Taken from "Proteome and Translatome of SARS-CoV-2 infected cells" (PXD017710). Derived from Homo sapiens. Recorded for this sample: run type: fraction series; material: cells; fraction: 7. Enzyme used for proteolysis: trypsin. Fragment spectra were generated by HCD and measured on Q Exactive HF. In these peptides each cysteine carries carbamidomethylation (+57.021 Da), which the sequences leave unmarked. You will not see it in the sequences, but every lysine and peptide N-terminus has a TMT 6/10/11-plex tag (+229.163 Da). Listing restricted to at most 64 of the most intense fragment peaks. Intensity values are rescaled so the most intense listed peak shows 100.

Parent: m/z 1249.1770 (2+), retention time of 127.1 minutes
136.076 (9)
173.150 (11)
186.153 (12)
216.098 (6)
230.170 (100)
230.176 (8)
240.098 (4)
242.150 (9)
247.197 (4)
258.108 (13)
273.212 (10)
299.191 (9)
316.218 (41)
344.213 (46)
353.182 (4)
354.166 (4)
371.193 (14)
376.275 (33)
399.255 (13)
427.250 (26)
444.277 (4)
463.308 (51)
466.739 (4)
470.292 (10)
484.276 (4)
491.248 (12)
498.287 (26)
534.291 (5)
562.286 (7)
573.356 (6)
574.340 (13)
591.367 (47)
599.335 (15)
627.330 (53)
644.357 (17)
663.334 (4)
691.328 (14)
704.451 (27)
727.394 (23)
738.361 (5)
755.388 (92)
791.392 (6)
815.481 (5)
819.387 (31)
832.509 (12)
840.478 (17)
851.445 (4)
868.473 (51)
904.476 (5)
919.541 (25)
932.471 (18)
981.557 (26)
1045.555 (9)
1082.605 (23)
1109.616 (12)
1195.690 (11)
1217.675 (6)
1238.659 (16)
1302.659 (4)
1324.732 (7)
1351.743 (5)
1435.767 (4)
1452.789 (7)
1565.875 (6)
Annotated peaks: 136.076 is Y immonium; 216.098 is int(SQ); 230.170 is cleaved tag; 240.098 is int(EQ-H2O); 242.150 is int(QI); 258.108 is int(EQ); 316.218 is a1; 344.213 is b1; 353.182 is int(EQI-H2O); 371.193 is int(EQI); 376.275 is y1; 427.250 is b2-CH4SO; 463.308 is y2; 484.276 is int(EQII); 491.248 is b2; 498.287 is b3-CH4SO; 534.291 is a3; 562.286 is b3; 573.356 is y3-H2O; 574.340 is y3-NH3; 591.367 is y3; 627.330 is b4-CH4SO; 663.334 is a4; 691.328 is b4; 704.451 is y4; 755.388 is b5-CH4SO; 791.392 is a5; 815.481 is y5-NH3; 819.387 is b5; 832.509 is y5; 868.473 is b6-CH4SO; 904.476 is a6; 919.541 is y6; 932.471 is b6; 981.557 is b7-CH4SO; 1045.555 is b7; 1082.605 is y7; 1109.616 is b8-CH4SO; 1195.690 is y8; 1238.659 is b9-CH4SO; 1302.659 is b9; 1324.732 is y9; 1351.743 is b10-CH4SO; 1435.767 is y10-NH3; 1452.789 is y10; 1565.875 is y11
Best match: NM[Oxidation]AEQIIQEIYSQIQSK - firm, 99%
Modified residues: oxidation on M2
Calculated monoisotopic mass: 2496.3300 Da
Explained intensity: 84%
Bonds covered: 16 of 16
Species: Homo sapiens
Order not fixed by the main ion series: none